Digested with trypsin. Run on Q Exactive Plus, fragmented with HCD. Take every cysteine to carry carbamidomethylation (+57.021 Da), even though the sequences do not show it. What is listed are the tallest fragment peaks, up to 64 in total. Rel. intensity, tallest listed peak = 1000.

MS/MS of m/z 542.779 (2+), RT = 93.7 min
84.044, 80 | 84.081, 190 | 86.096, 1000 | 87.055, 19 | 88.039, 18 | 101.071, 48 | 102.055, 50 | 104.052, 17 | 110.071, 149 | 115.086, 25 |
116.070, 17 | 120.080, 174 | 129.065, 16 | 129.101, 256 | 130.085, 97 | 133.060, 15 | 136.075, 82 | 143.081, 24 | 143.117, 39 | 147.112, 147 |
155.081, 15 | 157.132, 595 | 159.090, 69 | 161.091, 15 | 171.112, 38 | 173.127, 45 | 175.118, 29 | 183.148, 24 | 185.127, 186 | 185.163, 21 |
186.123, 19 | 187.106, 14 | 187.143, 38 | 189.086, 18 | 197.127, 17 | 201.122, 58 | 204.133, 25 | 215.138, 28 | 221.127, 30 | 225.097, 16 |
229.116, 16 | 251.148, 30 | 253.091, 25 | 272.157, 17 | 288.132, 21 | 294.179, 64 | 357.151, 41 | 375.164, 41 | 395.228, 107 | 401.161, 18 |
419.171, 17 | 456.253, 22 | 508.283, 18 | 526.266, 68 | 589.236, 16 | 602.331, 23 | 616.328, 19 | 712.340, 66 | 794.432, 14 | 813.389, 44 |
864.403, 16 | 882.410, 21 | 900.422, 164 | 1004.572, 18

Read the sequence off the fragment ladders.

The 2+ precursor at m/z 542.779 corresponds to a neutral mass of 1083.543 Da.

Take water plus a proton (19.018) as the start and read the y series from the C-terminus:
y1 147.112: +128.094 = K
y2 294.179: +147.067 = F
y3 395.228: +101.049 = T
y4 526.266: +131.038 = M
y5 712.340: +186.074 = W
y6 813.389: +101.049 = T
y7 900.422: +87.033 = S
Difference between MH+ and the last y ion: 184.13 = perhaps A + L/I (order unknown)

b ladder as read from the N-terminus, with a proton (1.007) as the base:
b2 185.127: +184.120 = perhaps A + L/I (order unknown)
b3 272.157: +87.030 = S

Reading, N- to C-terminus: {184.120}STWMTFK (unresolved stretches are given as masses).

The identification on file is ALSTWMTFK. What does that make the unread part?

184.120 = AL (calculated 184.121)
Its calculated mass is 1083.542 Da, and the precursor gives 1083.543.

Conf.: almost certain
Peak annotations: 147.112 y1; 294.179 y2; 395.228 y3; 526.266 y4; 712.340 y5; 813.389 y6; 900.422 y7; 185.127 b2; 272.157 b3; 129.101 y1-H2O; 130.085 y1-NH3; 882.410 y7-H2O; 157.132 a2; 161.091 internal ST-CO; 173.127 internal LS-CO; 189.086 internal ST; 201.122 internal LS; 288.132 internal TW; 357.151 internal STW-H2O; 375.164 internal STW; 401.161 internal TWM-H2O; 419.171 internal TWM; 84.081 immonium K-NH3; 86.096 immonium L/I; 104.052 immonium M; 120.080 immonium F; 159.090 immonium W